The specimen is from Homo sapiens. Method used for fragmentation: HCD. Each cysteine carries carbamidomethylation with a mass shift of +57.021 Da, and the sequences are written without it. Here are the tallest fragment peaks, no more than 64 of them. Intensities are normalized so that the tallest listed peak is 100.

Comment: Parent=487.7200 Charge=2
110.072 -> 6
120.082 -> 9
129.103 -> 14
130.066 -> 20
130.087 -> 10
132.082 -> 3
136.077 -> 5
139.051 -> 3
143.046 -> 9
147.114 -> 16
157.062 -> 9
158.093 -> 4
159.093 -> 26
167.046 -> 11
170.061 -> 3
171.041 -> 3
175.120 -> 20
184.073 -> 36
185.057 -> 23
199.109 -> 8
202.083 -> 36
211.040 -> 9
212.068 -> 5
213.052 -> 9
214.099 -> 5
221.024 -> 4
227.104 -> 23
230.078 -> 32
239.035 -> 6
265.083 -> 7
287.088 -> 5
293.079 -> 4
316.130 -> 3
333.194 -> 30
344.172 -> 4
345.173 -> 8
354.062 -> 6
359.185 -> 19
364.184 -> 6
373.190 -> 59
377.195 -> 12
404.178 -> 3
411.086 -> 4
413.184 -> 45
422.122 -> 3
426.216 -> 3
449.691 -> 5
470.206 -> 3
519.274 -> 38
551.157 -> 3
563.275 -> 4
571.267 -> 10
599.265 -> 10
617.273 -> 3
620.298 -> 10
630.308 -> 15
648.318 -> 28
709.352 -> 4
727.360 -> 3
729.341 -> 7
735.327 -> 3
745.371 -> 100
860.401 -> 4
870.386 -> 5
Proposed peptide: NDPEWWK
ID confidence: strong
Other contenders: n/a
PTMs: none | Molecular formula: C46H59N11O13 | Precursor error: -4.0 ppm | Explained intensity: 62%
Peak identities: 129.103 y1-H2O; 130.087 y1-NH3; 147.114 y1; 159.093 imm W; 199.109 internal PE-CO; 202.083 a2; 212.068 b2-H2O; 213.052 b2-NH3; 227.104 internal PE; 230.078 b2; 316.130 internal EW; 333.194 y2; 364.184 y5-H2O^2+; 373.190 y5^2+; 413.184 internal PEW; 519.274 y3; 599.265 internal PEWW; 630.308 y4-H2O; 648.318 y4; 727.360 y5-H2O; 745.371 y5; 860.401 y6